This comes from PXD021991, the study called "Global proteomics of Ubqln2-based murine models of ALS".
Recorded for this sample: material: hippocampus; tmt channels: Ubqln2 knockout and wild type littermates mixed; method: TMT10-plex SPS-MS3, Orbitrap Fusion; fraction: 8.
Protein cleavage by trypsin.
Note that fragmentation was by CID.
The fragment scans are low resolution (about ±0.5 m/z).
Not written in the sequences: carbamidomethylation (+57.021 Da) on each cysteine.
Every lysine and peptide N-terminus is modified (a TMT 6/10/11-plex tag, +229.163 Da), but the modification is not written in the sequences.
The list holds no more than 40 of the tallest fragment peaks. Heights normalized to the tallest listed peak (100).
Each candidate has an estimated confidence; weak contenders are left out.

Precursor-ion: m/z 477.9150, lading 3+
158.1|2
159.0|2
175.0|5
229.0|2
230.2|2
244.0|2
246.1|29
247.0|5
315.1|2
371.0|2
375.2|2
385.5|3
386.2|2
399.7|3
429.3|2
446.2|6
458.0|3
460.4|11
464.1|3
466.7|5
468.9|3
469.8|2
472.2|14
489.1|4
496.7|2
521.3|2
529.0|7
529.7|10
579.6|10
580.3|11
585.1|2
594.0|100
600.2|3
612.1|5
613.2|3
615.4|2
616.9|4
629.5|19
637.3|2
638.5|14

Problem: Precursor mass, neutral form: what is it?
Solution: It is 1430.723 Da, since (m/z − 1.00728) × 3 gives that value.

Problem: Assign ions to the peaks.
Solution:
y1	175.0
y2	246.1
y4	489.1
b1	386.2
b7++	529.7
b8++	594.0
b9++	629.5
y2-NH3	229.0
y5-NH3	600.2
imm. W	159.0

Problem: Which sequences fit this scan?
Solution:
#1 REGGWQNEAR 99%

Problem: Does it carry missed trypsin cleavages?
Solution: 1, on the C-terminal side of R1.

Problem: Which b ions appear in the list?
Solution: b1, b7, b8 and b9.

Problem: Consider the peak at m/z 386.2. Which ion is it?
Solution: Peak m/z 386.2 -> b1: the first residue (R), charge 1+.